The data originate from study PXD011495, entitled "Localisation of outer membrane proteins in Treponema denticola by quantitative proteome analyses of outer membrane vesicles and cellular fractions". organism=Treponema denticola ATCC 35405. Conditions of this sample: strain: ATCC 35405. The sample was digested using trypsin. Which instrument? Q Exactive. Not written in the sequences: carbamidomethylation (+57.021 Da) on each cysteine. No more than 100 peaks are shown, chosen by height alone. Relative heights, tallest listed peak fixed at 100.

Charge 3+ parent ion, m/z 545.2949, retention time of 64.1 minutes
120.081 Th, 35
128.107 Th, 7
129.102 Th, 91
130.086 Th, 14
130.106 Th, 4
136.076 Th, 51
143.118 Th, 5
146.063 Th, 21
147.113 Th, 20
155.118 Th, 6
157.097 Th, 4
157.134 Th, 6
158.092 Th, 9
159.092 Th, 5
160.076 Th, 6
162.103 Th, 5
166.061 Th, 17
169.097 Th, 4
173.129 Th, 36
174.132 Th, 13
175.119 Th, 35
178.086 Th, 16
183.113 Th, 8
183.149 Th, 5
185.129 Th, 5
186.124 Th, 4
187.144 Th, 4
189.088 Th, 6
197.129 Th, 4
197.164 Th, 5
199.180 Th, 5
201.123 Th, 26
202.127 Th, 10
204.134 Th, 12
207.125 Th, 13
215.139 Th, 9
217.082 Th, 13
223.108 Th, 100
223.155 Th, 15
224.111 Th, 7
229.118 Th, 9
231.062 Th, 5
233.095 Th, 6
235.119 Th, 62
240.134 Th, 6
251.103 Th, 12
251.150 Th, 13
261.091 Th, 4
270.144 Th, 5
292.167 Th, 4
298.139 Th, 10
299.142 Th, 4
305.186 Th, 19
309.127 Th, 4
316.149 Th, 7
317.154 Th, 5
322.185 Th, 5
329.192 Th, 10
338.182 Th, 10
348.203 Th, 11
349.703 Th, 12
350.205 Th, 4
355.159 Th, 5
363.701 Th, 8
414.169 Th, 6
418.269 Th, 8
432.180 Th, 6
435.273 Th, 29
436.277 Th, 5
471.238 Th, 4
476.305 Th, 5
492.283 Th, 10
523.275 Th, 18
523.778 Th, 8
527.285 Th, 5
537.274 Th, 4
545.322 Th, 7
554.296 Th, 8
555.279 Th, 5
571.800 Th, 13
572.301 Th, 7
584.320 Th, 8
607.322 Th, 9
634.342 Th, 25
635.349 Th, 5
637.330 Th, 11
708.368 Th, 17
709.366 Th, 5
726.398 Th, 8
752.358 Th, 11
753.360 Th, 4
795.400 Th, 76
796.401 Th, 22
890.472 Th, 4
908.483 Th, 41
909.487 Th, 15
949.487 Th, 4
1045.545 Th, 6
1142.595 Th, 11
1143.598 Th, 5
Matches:
1) SYKIPHISTGDLFR (99%)
Elemental formula: C75H116N20O21 | Calculated mass: 1632.8624 Da | Bond coverage: 10 of 13 | Protein match: Adenylate kinase (adk, Q73NP0) | Residues: 23-36 | Taxon: Treponema denticola | Measured neutral mass: 1632.863 Da
Peaks accounted for: y1 at 175.119 | y2 at 322.185 | y3 at 435.273 | y5 at 607.322 | y6 at 708.368 | y7 at 795.400 | y8 at 908.483 | y9 at 1045.545 | y9++ at 523.275 | y10 at 1142.595 | y10++ at 571.800 | b2 at 251.103 | b4 at 492.283 | b6 at 726.398 | b6++ at 363.701 | y1-NH3 at 158.092 | y8-H2O at 890.472 | b2-H2O at 233.095 | a2 at 223.108 | int. IS-CO at 173.129 | int. IS-H2O at 183.113 | int. ST at 189.088 | int. IS at 201.123 | int. PH-CO at 207.125 | int. HI-CO at 223.155 | int. DL at 229.118 | int. PH at 235.119 | int. HI at 251.150 | int. YK at 292.167 | int. HIS at 338.182 | int. IPH at 348.203 | Imm-F at 120.081 | Imm-Y at 136.076 | a2 iso1 at 224.111 | y3 iso1 at 436.277 | y9++ iso1 at 523.778 | y10++ iso1 at 572.301 | y6 iso1 at 709.366 | y7 iso1 at 796.401 | y8 iso1 at 909.487 | y10 iso1 at 1143.598